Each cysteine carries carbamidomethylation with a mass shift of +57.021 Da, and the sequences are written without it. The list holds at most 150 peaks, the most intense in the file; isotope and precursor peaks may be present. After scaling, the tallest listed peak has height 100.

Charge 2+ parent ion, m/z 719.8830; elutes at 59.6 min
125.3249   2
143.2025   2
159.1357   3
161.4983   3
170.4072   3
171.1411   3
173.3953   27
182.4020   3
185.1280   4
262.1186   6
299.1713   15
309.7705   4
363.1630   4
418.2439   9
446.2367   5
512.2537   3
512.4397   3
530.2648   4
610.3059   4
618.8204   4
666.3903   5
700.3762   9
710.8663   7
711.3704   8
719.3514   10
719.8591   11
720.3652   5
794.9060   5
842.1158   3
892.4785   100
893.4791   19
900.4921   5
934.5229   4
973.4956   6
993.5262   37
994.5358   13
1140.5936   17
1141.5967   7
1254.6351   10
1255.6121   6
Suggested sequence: LANFTPEGFTLTK (prob. 0.90)
Mods: none
Matched intensity: 65%
Bond coverage: 4 of 12
Species: Ferrimicrobium acidiphilum
Order not shown by the fragments: L1-A2, P6-K13
Peak labels: 892.48: y8, 993.53: y9, 1140.59: y10, 1254.64: y11, 185.13: b2, 299.17: b3, 446.24: b4, 618.82: y11-H2O++, 530.26: b5-NH3, 418.24: a4, 711.37: p-NH3++, 262.12: int NF, 893.48: y8 M+1, 994.54: y9 M+1, 1141.60: y10 M+1

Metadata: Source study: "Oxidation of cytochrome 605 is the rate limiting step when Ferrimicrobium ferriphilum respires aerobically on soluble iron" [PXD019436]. Sampled organism(s): Ferrimicrobium acidiphilum DSM 19497. Sample details: run type: fraction series; strain: DSM 19497; material: cells; fraction: basic reverse phase fraction 01. The digest was prepared with trypsin. For these measurements the instrument was Orbitrap Fusion and fragmentation was done by HCD.